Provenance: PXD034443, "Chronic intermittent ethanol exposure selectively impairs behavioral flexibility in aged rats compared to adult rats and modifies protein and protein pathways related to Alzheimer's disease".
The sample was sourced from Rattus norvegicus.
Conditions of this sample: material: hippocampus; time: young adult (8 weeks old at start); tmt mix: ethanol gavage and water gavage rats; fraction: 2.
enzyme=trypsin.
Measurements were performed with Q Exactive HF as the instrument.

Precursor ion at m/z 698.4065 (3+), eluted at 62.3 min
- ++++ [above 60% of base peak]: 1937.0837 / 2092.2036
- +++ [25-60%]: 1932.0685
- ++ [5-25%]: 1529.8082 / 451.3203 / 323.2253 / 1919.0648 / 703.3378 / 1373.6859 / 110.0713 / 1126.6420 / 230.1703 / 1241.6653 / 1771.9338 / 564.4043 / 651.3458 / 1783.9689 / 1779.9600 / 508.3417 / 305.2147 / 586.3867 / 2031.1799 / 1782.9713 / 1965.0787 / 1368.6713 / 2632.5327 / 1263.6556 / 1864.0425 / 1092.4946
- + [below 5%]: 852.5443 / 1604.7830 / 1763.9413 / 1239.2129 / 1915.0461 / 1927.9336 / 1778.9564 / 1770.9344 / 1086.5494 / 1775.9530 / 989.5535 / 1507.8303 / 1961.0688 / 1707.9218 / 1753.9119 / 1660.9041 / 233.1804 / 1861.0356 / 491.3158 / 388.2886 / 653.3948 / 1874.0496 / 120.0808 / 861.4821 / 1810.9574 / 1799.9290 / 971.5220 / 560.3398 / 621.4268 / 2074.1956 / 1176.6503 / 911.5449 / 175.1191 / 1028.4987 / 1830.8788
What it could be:
  (+304.21)-K(+304.21)DDQSPLDIK(+304.21) with a sodium ion in place of a proton (+21.982 Da); the site is not settled	0.40
  something else	0.60
Measured neutral mass: 2092.198 Da
Annotation: 305.21 -> cleaved tag; 451.32 -> y1; 564.40 -> y2; 651.35 -> b6++; 852.54 -> b2; 989.55 -> b3; 1241.67 -> y8; 1529.81 -> b8